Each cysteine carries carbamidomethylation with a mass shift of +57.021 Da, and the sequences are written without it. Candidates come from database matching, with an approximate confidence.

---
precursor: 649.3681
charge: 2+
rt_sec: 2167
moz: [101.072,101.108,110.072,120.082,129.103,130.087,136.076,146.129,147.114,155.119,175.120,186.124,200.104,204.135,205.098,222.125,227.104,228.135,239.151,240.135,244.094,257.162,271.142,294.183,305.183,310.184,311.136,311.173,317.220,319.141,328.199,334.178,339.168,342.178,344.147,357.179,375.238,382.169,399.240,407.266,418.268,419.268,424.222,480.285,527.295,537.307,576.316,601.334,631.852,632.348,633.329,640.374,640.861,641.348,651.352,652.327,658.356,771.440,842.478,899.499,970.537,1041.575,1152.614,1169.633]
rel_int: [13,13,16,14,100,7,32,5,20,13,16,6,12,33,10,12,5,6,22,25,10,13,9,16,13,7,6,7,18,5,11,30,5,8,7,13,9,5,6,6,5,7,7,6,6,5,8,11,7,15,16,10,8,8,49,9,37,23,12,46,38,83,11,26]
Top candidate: KQAAGALGPELSR, 99%
Modified residues: none | Molecular formula: C55H96N18O18 | Monoisotopic mass: 1296.7150 Da | Cleavages seen: 10 of 12 | Protein: Lipid-binding protein (LSP1, Q59KV8) | Taxon: Candida albicans | Precursor neutral mass: 1296.722 Da
Fragment matches:
immonium Q 101.07
a1 101.11
y1 175.12
QA internal 200.10
PE internal 227.10
b2-H2O 239.15
b2-NH3 240.14
b2 257.16
QAA internal 271.14
b3-NH3 311.17
b3 328.20
y3 375.24
b4 399.24
b6 527.30
y12-H2O²⁺ 576.32
y5 601.33
precursor-NH3²⁺ 640.86
y6 658.36
y7 771.44
y8 842.48
y9 899.50
y10 970.54
y11 1041.58
y12-NH3 1152.61
y12 1169.63

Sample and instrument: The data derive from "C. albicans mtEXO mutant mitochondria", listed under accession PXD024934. The sample under study is from Candida albicans. Conditions of this sample: material: isolated mitochondria; extract: FASP trypsin digest. Enzyme: trypsin. Measured on LTQ Orbitrap Elite (HCD).